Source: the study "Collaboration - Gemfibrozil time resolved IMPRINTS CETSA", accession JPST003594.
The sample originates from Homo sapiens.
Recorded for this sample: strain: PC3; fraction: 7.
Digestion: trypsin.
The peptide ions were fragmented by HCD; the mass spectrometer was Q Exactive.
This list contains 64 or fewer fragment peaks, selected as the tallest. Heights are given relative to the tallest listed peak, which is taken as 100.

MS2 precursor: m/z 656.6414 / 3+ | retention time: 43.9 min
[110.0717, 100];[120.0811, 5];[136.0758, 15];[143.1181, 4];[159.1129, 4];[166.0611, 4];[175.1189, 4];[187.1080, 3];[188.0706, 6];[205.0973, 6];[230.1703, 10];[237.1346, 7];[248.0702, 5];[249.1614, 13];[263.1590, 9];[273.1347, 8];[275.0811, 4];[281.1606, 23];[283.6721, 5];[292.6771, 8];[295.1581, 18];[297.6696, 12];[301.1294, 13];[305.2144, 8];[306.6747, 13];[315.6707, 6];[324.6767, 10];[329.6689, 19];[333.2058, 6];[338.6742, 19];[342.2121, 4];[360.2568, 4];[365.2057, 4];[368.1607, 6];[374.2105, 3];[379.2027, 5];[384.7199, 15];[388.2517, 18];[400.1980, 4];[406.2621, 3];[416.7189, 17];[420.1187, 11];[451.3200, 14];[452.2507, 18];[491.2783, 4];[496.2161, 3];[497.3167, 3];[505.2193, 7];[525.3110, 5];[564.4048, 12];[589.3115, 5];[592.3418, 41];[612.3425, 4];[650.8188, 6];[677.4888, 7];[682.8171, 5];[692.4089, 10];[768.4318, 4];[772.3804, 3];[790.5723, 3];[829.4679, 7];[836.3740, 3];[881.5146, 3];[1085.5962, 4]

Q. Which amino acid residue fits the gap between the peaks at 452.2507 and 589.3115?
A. Gap 137.0608: histidine (H), residue mass 137.0589.

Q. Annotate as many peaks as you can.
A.
205.0973: y1 +W
368.1607: y2 +Y
505.2193: y3 +H
452.2507: b1 +(tmtpro)-M(ox)
589.3115: b2 +H
295.1581: b2++
338.6742: b3++ +S
416.7189: b5++ +VG
682.8171: b10++
525.3110: b2-CH4SO
612.3425: b3-CH4SO
329.6689: b3-H2O++
379.2027: b4-H2O++
768.4318: b5-CH4SO
881.5146: b6-CH4SO
400.1980: internal VHY
420.1187: internal C(cam)GSD
110.0717: imm(H)
136.0758: imm(Y)
305.2144: whole tag

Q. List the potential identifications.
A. {"(tmtpro)-M(ox)HSVGIC(cam)GSDVHYW": "99%"}

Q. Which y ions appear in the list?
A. y1, y2 and y3.

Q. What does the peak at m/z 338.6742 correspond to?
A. The peak at m/z 338.6742 is b3++: the first 3 residues (MHS), charge 2+.

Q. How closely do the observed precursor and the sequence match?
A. Calc. m/z 656.6403, error +1.7 ppm.